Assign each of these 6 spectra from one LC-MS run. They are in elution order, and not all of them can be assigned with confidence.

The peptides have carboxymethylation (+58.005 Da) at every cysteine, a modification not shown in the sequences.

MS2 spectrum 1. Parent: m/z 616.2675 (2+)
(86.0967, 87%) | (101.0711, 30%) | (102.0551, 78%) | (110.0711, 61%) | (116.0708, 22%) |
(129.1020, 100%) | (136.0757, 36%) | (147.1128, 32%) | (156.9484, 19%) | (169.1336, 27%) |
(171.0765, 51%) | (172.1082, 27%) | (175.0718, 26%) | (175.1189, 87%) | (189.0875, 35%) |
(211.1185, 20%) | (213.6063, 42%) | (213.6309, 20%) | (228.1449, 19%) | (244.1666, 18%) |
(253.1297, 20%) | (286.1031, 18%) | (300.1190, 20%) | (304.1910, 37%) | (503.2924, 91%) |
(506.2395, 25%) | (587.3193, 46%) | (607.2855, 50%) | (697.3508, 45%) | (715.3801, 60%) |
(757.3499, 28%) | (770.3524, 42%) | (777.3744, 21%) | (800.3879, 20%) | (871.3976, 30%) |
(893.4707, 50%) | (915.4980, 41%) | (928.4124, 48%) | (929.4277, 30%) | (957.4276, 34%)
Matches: {"DSTGTYTCVAR": "99%"}
Peaks accounted for: 175.1189 (y1), 607.2855 (y5), 928.4124 (y8), 770.3524 (y6), 136.0757 (immonium Y), 871.3976 (y7), 175.0718 (a2), 506.2395 (y4), 228.1449 (y2-H2O), 286.1031 (b3-H2O)

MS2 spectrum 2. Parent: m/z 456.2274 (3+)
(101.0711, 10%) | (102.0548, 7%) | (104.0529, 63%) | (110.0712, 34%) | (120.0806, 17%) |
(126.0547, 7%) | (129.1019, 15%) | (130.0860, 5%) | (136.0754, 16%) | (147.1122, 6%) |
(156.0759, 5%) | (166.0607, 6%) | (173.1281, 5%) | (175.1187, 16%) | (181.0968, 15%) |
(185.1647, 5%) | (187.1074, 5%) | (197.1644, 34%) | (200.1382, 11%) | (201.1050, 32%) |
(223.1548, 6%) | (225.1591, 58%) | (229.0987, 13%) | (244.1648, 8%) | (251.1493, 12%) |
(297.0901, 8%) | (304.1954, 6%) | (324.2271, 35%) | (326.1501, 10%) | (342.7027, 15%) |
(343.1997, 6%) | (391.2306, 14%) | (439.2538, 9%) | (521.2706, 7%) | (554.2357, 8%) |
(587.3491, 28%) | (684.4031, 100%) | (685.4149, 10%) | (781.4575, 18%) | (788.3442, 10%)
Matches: {"LHSLQPHACFR": "90%"}
Peaks accounted for: 110.0712 (immonium H), 120.0806 (immonium F), 175.1187 (y1), 251.1493 (b2), 101.0711 (immonium Q), 788.3442 (y6), 554.2357 (y4), 223.1548 (a2)

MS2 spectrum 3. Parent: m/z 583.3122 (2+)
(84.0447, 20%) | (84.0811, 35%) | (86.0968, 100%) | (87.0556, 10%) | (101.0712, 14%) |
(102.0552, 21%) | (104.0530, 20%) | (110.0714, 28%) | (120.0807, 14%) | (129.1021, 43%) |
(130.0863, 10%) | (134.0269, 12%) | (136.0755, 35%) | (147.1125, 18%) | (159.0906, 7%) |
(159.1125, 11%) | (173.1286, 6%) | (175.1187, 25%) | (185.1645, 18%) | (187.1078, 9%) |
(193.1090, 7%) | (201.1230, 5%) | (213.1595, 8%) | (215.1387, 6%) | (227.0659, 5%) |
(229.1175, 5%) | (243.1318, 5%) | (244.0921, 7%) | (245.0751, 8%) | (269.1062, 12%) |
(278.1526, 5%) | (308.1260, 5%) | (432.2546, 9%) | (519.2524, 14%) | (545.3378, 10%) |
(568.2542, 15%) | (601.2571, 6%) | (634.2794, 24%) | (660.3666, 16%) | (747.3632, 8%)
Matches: {"SVQDVSLYVR": "45%", "NERFINLMK at M+1": "10%", "another sequence or form": "45%"}
Peaks accounted for for the leading candidate: 86.0968 (immonium L/I), 136.0755 (immonium Y), 175.1187 (y1), 84.0447 (immonium Q-NH3), 101.0712 (immonium Q), 159.1125 (a2), 187.1078 (b2)

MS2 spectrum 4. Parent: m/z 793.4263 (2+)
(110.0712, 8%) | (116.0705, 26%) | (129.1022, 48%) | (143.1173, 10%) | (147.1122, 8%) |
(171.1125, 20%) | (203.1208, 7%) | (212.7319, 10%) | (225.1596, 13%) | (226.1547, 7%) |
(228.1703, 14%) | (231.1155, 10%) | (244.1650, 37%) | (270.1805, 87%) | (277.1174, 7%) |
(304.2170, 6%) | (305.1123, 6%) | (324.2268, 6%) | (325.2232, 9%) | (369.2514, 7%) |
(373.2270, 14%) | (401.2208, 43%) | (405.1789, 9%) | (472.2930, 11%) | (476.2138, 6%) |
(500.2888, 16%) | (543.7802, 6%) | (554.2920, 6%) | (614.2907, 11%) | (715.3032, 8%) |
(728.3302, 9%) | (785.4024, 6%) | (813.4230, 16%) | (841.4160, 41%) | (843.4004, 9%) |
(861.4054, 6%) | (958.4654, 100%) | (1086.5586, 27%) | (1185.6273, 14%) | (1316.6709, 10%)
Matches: {"GLVMVKPGSIQACPK": "99%"}
Peaks accounted for: 958.4654 (y9), 270.1805 (b3), 129.1022 (y1-H2O), 401.2208 (b4), 244.1650 (y2), 1086.5586 (y10), 171.1125 (b2), 500.2888 (b5), 1185.6273 (y11), 373.2270 (a4), 228.1703 (int VK), 472.2930 (a5), 231.1155 (int VM), 1316.6709 (y12), 143.1173 (a2), 843.4004 (y8-H2O), 405.1789 (y3), 325.2232 (int VKP), 147.1122 (y1), 226.1547 (y2-H2O), 203.1208 (int VM-CO), 861.4054 (y8), 554.2920 (int PGSIQA), 476.2138 (y4), 543.7802 (y10 2+)

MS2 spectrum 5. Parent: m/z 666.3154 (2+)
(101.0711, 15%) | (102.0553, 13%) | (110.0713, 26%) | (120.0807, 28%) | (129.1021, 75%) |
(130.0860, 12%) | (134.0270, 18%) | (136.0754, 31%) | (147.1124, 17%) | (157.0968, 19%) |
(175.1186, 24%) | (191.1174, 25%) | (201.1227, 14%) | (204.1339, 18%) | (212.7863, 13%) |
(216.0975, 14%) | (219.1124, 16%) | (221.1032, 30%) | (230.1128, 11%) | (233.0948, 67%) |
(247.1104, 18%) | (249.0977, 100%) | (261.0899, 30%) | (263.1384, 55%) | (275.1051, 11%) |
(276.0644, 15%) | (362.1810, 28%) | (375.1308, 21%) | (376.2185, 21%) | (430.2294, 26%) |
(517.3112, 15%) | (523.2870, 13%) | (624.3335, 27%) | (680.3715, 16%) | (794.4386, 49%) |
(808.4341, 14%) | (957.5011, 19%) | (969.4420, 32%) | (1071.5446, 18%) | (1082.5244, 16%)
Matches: {"VCNYGLTFTQK": "90%"}
Peaks accounted for: 129.1021 (y1-H2O), 233.0948 (a2), 794.4386 (y7), 136.0754 (immonium Y), 261.0899 (b2), 120.0807 (immonium F), 624.3335 (y5), 376.2185 (y3), 375.1308 (b3), 957.5011 (y8), 1071.5446 (y9), 147.1124 (y1), 101.0711 (immonium Q), 523.2870 (y4), 130.0860 (y1-NH3)

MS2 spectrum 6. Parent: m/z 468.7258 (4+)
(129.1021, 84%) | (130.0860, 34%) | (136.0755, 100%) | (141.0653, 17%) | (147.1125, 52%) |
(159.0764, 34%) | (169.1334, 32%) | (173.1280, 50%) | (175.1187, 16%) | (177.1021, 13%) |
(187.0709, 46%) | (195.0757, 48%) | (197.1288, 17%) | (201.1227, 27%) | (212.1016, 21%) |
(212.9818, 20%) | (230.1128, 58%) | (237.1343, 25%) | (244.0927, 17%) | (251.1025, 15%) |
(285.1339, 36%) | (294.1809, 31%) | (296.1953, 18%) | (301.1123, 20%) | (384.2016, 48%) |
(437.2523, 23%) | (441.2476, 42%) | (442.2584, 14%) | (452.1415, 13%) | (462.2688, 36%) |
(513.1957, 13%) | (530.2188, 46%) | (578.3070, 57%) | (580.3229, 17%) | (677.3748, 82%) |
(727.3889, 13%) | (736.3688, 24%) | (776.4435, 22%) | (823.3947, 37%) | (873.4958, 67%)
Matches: {"ISLQDYEGFHYDKEK": "60%", "another sequence or form": "40%"}
Peaks accounted for: 136.0755 (immonium Y), 129.1021 (y1-H2O), 147.1125 (y1), 173.1280 (a2), 130.0860 (y1-NH3), 201.1227 (b2), 296.1953 (b3-H2O), 442.2584 (b4)

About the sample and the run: Species in the dataset: Callithrix jacchus and Mus musculus. Proteins were subjected to digestion with trypsin. Precursors were fragmented using HCD; instrument: Q Exactive HF-X.